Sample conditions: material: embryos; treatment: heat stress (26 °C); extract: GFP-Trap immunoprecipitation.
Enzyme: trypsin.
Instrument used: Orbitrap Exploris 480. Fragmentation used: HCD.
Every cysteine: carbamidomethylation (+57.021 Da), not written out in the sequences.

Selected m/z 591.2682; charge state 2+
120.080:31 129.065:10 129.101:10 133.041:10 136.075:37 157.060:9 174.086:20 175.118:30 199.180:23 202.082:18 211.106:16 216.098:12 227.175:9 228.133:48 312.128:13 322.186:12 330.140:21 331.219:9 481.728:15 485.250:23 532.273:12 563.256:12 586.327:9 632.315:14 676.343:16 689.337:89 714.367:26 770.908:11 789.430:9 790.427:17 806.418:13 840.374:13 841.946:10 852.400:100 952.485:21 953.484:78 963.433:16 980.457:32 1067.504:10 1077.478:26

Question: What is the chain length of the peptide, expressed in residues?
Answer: The peptide is 9 residues long.

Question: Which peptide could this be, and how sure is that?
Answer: NSQYGFYFR
Est. probability: 90%
Runners-up: none found

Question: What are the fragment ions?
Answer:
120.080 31 imm F
129.065 10 ?
129.101 10 ?
133.041 10 ?
136.075 37 imm Y
157.060 9 ?
174.086 20 a2
175.118 30 y1
199.180 23 ?
202.082 18 b2
211.106 16 ?
216.098 12 int. SQ
227.175 9 ?
228.133 48 ?
312.128 13 b3-H2O
322.186 12 y2
330.140 21 b3
331.219 9 ?
481.728 15 ?
485.250 23 y3
532.273 12 ?
563.256 12 ?
586.327 9 ?
632.315 14 y4
676.343 16 ?
689.337 89 y5
714.367 26 ?
770.908 11 ?
789.430 9 ?
790.427 17 ?
806.418 13 ?
840.374 13 ?
841.946 10 ?
852.400 100 y6
952.485 21 ?
953.484 78 ?
963.433 16 y7-NH3
980.457 32 y7
1067.504 10 ?
1077.478 26 ?

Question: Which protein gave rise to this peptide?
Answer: DNA mismatch repair proteins mutS family domain-containing protein (msh-2, Q9TXR4), residues 488 to 496.